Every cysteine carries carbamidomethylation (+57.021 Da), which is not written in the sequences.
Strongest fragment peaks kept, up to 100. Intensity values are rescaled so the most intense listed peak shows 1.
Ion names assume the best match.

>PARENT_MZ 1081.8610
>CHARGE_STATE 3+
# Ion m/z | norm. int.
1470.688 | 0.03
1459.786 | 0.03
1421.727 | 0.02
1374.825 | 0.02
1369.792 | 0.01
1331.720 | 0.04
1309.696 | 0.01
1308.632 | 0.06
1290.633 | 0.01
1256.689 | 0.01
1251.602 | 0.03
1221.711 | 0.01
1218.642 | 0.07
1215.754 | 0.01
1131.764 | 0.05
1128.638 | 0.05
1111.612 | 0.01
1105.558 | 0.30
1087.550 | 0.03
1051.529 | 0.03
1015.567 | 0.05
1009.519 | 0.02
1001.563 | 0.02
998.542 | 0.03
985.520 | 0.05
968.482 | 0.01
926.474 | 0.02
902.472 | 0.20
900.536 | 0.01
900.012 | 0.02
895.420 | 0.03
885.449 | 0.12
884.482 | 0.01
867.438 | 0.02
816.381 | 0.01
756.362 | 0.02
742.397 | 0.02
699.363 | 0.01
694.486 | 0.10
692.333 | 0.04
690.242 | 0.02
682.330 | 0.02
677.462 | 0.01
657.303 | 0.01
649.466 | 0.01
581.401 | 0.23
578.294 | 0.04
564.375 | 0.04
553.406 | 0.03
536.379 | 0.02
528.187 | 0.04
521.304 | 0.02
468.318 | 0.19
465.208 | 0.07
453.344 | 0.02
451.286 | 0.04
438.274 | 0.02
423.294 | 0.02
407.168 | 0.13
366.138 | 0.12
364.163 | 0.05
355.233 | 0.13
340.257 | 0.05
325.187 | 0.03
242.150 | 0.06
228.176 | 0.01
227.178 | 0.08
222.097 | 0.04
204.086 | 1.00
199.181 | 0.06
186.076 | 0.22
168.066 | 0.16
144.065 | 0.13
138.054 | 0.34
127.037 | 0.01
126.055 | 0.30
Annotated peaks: 138.054 (ox HexNAc fragment); 144.065 (ox HexNAc fragment); 168.066 (ox HexNAc-2H2O); 186.076 (ox HexNAc-H2O); 199.181 (a2); 204.086 (ox HexNAc); 227.178 (b2); 242.150 (internal LQ); 325.187 (internal PLN); 340.257 (b3); 355.233 (internal ILQ); 364.163 (y3); 366.138 (ox HexHexNAc); 451.286 (b4-17); 465.208 (y4); 468.318 (b4); 528.187 (ox Hex2HexNAc); 553.406 (a5); 564.375 (b5-17); 578.294 (y5); 581.401 (b5); 677.462 (b6-17); 692.333 (y6); 694.486 (b6); 884.482 (y8-18); 885.449 (y8-17); 900.012 (Y1^2+); 902.472 (y8); 998.542 (y9-17); 1001.563 (Y2^2+); 1015.567 (y9); 1111.612 (y10-17); 1128.638 (y10); 1131.764 (b10); 1215.754 (b11-17); 1256.689 (y11); 1369.792 (y12); 1374.825 (b12-18)
Peptide candidates:
- IILQILPLNLTCGK plus an N-glycan near 1648 Da; its composition is open | very likely, 90%
Measured neutral mass: 3242.561 Da

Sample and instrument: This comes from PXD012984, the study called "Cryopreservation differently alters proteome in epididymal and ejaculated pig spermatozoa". Sample species: Sus scrofa domesticus. Sample conditions: material: spermatozoa. Digested with trypsin. Measurements were performed with TripleTOF 5600 as the instrument.